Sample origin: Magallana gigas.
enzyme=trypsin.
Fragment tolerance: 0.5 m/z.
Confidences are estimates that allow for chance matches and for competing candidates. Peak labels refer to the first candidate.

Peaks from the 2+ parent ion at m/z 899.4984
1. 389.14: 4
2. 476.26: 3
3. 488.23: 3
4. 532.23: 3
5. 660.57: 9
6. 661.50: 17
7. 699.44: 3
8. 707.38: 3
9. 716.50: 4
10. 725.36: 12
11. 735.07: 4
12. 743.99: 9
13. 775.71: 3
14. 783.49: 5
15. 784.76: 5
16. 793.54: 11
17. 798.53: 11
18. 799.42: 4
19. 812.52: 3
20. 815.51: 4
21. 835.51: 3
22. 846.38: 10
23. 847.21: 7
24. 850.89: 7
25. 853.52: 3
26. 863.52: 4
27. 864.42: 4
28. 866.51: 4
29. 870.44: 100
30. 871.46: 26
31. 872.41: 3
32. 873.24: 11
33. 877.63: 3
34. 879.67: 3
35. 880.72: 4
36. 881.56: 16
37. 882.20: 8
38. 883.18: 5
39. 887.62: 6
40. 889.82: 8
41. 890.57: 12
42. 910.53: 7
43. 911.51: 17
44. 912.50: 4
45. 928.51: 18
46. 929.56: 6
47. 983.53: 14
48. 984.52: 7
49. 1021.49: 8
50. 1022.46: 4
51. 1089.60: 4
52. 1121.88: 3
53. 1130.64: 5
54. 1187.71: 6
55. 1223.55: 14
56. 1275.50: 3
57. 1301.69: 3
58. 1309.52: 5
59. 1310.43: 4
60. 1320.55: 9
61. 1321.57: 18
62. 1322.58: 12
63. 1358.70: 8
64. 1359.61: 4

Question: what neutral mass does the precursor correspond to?
With 1.00728 as the proton mass, (m/z − 1.00728) × 2 = 1796.982 Da.

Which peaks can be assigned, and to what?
{"y5": 532.23, "y8": 870.44, "y9": 983.53, "y10": 1130.64, "y11": 1187.71, "y12": 1301.69, "y13": 1358.70, "y14(2+)": 743.99, "y15(2+)": 793.54, "b8": 815.51, "b9": 928.51, "y8-NH3": 853.52, "b9-H2O": 910.53, "b9-NH3": 911.51, "precursor-H2O(2+)": 890.57, "y8 M+1": 871.46, "b9-NH3 M+1": 912.50, "b9 M+1": 929.56, "y9 M+1": 984.52, "y13 M+1": 1359.61}

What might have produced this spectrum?
  VLVQGNGFIPIQNSSPK 0.99

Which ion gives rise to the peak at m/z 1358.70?
m/z 1358.70: y13, the last 13 residues (GNGFIPIQNSSPK), charge 1+.

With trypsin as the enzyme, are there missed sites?
Missed sites: 0.

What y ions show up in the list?
y5, y8, y9, y10, y11, y12, y13, y14 and y15.

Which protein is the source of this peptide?
Plexin-A2 (A0A8W8LSA4), residues 978 to 994 (shared; other genes: 1).